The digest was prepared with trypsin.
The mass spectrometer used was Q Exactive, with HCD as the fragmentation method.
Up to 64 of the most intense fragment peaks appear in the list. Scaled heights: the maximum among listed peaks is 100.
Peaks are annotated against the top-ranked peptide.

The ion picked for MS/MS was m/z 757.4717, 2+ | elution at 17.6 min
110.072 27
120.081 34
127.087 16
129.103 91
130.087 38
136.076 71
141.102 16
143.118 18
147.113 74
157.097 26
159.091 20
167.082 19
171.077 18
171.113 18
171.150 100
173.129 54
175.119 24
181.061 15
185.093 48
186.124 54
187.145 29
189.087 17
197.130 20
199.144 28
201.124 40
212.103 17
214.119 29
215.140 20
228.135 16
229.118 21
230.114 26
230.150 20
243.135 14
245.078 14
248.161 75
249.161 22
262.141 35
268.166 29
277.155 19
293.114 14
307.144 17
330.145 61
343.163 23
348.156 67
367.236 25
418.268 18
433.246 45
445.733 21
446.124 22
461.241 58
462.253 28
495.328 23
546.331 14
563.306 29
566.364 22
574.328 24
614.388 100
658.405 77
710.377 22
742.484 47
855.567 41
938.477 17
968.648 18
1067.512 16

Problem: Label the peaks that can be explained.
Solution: y1 (147.113), y2 (248.161), y4 (418.268), y6 (614.388), y7 (742.484), y8 (855.567), y9 (968.648), y10(2+) (566.364), y12(2+) (658.405), b2 (199.144), y1-H2O (129.103), y1-NH3 (130.087), y2-H2O (230.150), a2 (171.150), internal-PVA (268.166), internal-PSY-H2O (330.145), internal-PSY (348.156), internal-PVAV (367.236), internal-PSYL (461.241), internal-PSYLL (574.328), Imm-Y (136.076)

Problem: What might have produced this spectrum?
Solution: VVPSYLLKPVAVTK (0.99)

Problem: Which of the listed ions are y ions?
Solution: y1, y2, y4, y6, y7, y8, y9, y10 and y12.